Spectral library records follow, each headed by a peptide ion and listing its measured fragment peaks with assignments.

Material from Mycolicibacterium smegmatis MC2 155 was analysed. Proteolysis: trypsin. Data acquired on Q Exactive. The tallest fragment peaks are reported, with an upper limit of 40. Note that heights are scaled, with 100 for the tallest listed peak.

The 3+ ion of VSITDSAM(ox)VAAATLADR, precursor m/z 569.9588
143.0810 7 int. AA
158.0920 7 y1-17
159.1131 16 a2
167.0704 28
173.1284 12 int. SI-28
175.1192 53 y1
187.1079 20 b2
187.1444 11 int. IT-28
201.1233 6 int. SI
215.1388 7 int. IT
226.1185 7 int. AAT-18
244.1291 8 int. AAT
256.0930 7
273.1201 8 y2-17
282.1819 9 b3-18
306.1119 6 int. SAM(ox)
318.1461 6 int. AM(ox)V
344.1568 11 y3-17
357.1412 9
361.1827 27 y3
411.1898 14
474.2683 27 y4
539.2470 8
557.2496 9
575.3175 42 y5
628.3394 8 y6-18
638.3171 6
646.3517 58 y6
656.3278 13 b7-18
674.3440 13 b7
699.3755 11 y7-18
704.2927 8
717.3896 100 y7
770.4200 10 y8-18
788.4249 68 y8
803.3602 9 b8-18
821.3694 20 b8
887.4945 28 y9
926.4747 6
970.5372 6 y10-64
Estimated confidence: high

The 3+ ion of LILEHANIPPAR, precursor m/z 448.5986
110.0718 100 imm H
129.1025 50
130.0865 17
133.0862 11
147.1130 19
166.0056 9
166.0613 17
175.1192 36 y1
181.1089 9 int. HA-28
199.1807 67 a2
209.1036 19 int. HA
220.1084 10
220.6350 9 y4^2
227.1758 12 b2
237.1347 20
244.0889 14
249.0984 12 int. EH-18
253.0932 9
267.1089 12 int. EH
303.1138 10
323.1462 9 int. HAN
326.1822 9 y3-17
343.2091 25 y3
380.1917 16 int. LEH
382.1365 8
385.2140 26
414.0933 14
423.2358 23 y4-17
434.7490 21
438.2470 23 y8^2
440.2626 90 y4
457.0991 17
553.3480 13 y5
565.2719 12
632.3613 15
650.3617 8 y6-17
667.3895 32 y6
678.3569 9
738.4258 41 y7
875.4856 8 y8
Estimated confidence: high

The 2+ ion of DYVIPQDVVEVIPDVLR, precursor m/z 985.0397
136.0759 19 imm Y
169.1340 17
175.1194 27 y1
187.0718 14
197.1290 18
198.2093 17
201.1236 15
213.0875 15 int. PD
215.1397 20
226.1192 21 int. PQ
243.1337 23
251.1029 78 a2
270.1088 36
279.0978 96 b2
288.1190 29
313.1875 19
325.1874 17
341.1458 40 int. PQD
356.2185 14
369.1769 26
378.1665 47 b3
387.1909 15
387.2723 35 y3
412.2203 17
440.2151 29 int. PQDV
589.2963 16
599.3524 42 y5
652.2739 21
688.3641 16
712.4387 22 y6
811.5076 19 y7
940.5505 31 y8
1039.6287 34
1041.4585 17
1042.4747 19
1138.6837 24 y10
1155.5643 19
1253.7141 18 y11
1467.7389 18
1478.8247 100 y13
Estimated confidence: high

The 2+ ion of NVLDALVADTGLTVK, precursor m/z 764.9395
110.0724 71
127.0876 11
129.1032 12 y1-18
130.0873 8 y1-17
141.1031 13
147.1137 14 y1
169.0983 16
183.1505 8
186.1249 100 a2
187.0726 7 int. DA
198.1502 15
201.1247 9 int. TV
214.1199 43 b2
223.1569 25
229.1195 15 int. LD
231.0990 7
251.1518 17
272.1619 8 int. TGL
274.1046 10 int. DTG
294.1830 7
300.1569 26 int. LDA
327.2048 11 b3
343.6925 12
347.2309 13 y3
399.2277 9 int. VLDA
442.2323 7 b4
471.2575 10
513.2686 10 b5
517.3383 7 y5
549.3173 12
618.3864 18 y6
686.3776 8
733.4139 10 y7
804.4507 23 y8
852.4174 8
903.5211 20 y9
965.5061 9
1016.6043 7 y10
1202.6705 8 y12
1315.7577 7 y13
Estimated confidence: high